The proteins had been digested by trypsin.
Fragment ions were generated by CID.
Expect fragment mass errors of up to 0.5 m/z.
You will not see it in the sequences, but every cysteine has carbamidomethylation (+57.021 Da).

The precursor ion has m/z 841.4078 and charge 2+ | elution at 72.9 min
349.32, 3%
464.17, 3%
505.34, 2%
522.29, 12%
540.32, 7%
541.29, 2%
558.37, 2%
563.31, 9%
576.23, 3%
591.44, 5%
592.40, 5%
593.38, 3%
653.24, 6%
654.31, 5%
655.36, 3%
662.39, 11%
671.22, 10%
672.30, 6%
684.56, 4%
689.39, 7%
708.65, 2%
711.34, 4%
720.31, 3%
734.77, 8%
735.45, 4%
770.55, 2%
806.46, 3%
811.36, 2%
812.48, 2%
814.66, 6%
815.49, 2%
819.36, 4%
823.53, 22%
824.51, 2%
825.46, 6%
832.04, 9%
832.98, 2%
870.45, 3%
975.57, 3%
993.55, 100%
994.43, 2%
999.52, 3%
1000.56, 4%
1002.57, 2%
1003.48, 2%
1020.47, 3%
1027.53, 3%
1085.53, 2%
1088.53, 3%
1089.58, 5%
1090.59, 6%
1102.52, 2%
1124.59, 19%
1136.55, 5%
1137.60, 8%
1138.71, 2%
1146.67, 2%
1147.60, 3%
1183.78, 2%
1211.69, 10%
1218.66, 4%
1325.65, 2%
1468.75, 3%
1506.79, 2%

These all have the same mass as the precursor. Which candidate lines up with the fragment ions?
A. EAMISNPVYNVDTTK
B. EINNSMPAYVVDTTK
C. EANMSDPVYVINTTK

Selected: B, EINNSMPAYVVDTTK.

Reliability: very strong, 99%
Marked peaks: {"993.55": "y9", "1124.59": "y10", "662.39": "y6", "1211.69": "y11", "671.22": "b6-H2O", "563.31": "y5", "540.32": "b5-H2O", "689.39": "b6", "825.46": "y7", "1218.66": "b11", "975.57": "y9-H2O", "464.17": "y4", "1020.47": "b9", "349.32": "y3", "1002.57": "b9-H2O", "994.43": "y9 isotope", "558.37": "b5", "1102.52": "b10-NH3", "1325.65": "y12"}